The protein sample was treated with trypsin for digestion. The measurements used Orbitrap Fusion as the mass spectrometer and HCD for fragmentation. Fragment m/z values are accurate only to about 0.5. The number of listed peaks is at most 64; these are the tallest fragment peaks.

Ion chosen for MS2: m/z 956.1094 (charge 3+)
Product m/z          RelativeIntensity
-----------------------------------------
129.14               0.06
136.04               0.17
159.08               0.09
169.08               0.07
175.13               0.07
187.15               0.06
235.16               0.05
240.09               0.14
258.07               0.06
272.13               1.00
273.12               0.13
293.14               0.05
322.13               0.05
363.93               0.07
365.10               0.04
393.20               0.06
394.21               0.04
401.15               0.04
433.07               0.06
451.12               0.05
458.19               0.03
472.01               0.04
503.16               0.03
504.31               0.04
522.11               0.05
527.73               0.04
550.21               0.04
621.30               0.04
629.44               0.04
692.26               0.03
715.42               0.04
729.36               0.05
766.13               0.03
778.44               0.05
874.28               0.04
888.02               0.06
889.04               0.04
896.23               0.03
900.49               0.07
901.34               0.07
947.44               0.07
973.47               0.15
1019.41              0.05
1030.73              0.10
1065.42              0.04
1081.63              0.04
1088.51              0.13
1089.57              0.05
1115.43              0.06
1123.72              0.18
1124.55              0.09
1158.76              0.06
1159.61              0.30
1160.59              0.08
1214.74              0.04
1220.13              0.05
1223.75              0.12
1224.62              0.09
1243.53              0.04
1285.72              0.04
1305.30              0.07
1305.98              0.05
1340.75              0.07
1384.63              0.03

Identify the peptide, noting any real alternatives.
  VSAYEAADDGLNMTWAPMVDVSRDPR (confidence 99%)

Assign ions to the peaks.
272.13 is y2 | 1123.72 is y20++ | 136.04 is imm(Y) | 973.47 is y17++ | 240.09 is b3-H2O | 1223.75 is y22++ | 1030.73 is y18++ | 159.08 is imm(W) | 1305.30 is y23++ | 169.08 is b2-H2O | 175.13 is y1 | 1340.75 is y24++ | 187.15 is b2 | 258.07 is b3 | 729.36 is y6 | 550.21 is b5 | 621.30 is b6 | 692.26 is b7

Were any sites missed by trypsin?
Count: 1. Location: after R23.